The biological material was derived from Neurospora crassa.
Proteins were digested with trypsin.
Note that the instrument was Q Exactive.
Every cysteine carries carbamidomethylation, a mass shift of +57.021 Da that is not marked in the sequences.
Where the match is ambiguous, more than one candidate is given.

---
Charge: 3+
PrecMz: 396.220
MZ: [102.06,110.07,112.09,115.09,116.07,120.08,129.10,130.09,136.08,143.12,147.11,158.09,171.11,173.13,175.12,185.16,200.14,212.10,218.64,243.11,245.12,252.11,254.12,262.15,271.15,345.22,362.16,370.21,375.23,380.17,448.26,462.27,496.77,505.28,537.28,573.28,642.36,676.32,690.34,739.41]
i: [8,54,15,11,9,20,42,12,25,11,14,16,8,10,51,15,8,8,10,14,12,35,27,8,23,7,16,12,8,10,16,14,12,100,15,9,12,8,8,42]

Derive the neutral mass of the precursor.
Result 1185.638 Da; calc: (m/z − 1.00728) × 3.

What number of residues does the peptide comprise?
A total of 10 residues.

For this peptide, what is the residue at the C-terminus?
Arginine (R)

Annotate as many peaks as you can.
175.12 y1 | 262.15 y2 | 375.23 y3 | 462.27 y4 | 537.28 y9^2+ | 158.09 y1-NH3 | 245.12 y2-NH3 | 642.36 y6-CH4SO | 739.41 y7-CH4SO | 505.28 y9-CH4SO^2+ | 200.14 a2 | 112.09 immonium R-NH3

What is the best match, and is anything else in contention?
INRPPM[+15.9949]SISR (prob. 0.90)

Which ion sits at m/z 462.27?
You are looking at y4 at m/z 462.27, which corresponds to the last 4 residues (SISR), charge 1+.